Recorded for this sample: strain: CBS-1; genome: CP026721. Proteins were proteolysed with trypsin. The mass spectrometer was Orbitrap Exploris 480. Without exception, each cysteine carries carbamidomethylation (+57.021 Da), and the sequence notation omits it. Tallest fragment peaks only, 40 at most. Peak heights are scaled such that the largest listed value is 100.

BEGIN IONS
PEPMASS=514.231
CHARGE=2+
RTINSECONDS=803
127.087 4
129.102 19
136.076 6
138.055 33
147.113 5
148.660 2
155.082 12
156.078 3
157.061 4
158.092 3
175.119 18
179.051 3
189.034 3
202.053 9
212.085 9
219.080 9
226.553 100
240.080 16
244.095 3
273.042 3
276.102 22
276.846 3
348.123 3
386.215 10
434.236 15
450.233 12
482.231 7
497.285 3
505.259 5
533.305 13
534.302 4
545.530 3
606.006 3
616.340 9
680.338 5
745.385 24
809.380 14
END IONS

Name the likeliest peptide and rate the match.
#1 AM[Oxidation]EM[Oxidation]VSTAR (99%)

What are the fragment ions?
b_2-CH4SO 155.082 | y_1-NH3 158.092 | y_1 175.119 | b_2 219.080 | b_3 348.123 | y_4 434.236 | p-CH4SO^2 482.231 | y_5 533.305 | y_6-CH4SO 616.340 | y_6 680.338 | y_7-CH4SO 745.385 | y_7 809.380

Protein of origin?
ATP synthase gamma chain (atpG, A0AAE5XDN5), residues 25 to 33.

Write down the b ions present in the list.
b2 and b3.

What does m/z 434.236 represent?
The identity of the m/z 434.236 peak is y_4: the last 4 residues (STAR), charge 1+.

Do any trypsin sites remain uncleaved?
Zero missed sites.